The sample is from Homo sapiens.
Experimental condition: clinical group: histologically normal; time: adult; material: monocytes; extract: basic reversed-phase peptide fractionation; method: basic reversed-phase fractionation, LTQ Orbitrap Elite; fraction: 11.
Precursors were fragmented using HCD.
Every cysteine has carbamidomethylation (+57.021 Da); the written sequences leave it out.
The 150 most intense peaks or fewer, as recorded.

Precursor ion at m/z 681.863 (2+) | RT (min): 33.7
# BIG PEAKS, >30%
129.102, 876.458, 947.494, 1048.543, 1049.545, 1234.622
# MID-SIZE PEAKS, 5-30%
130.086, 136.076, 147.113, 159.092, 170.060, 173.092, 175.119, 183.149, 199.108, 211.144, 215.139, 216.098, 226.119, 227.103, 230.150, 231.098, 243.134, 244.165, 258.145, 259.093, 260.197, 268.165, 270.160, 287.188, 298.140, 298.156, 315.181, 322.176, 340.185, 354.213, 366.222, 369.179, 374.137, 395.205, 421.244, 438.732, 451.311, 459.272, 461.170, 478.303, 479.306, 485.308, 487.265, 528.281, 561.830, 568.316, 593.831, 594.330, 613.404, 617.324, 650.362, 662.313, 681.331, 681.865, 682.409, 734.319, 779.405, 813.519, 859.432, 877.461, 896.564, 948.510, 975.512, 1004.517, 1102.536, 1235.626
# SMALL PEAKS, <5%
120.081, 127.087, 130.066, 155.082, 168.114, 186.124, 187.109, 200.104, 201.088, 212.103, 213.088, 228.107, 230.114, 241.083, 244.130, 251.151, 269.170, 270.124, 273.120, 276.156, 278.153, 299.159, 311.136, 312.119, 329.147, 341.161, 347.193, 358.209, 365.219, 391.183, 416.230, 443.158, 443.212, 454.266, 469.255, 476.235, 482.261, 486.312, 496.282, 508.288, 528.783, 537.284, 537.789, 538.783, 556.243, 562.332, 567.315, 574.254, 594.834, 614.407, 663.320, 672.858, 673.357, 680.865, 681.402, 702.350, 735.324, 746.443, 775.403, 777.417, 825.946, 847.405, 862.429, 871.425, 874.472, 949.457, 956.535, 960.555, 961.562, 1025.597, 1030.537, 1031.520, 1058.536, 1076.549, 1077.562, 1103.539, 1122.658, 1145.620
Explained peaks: 175.12 = y1, 395.21 = y3, 508.29 = y4, 650.36 = y6, 779.41 = y7, 876.46 = y8, 438.73 = y8(2+), 947.49 = y9, 1048.54 = y10, 1234.62 = y11, 315.18 = b2, 416.23 = b3, 487.27 = b4, 859.43 = y8-NH3, 1030.54 = y10-H2O, 1031.52 = y10-NH3, 298.16 = b2-NH3, 469.26 = b4-H2O, 287.19 = a2, 459.27 = a4, 672.86 = precursor-H2O(2+), 681.87 = precursor(2+), 155.08 = internal TA-H2O, 173.09 = internal TA, 199.11 = internal PE-CO, 201.09 = internal EA, 227.10 = internal PE, 298.14 = internal APE, 369.18 = internal APEA, 482.26 = internal PEAAL, 136.08 = imm. Y, 159.09 = imm. W, 228.11 = internal PE 13C, 299.16 = b2-NH3 13C, 673.36 = precursor-H2O(2+) 13C, 877.46 = y8 13C, 1049.55 = y10 13C, 1235.63 = y11 13C
Match: KWTAPEAALYGR
Confidence: 0.99
Explained intensity: 45% | Precursor neutral mass: 1361.711 Da | Residues whose order the peaks leave open: Y10-G11
Likely co-fragmented peptide: EEAQQLWEAEK (2+, m/z 680.82): 147.11 = y1, 259.09 = b2, 276.16 = y2, 347.19 = y3, 476.24 = y4, 662.31 = y5, 775.40 = y6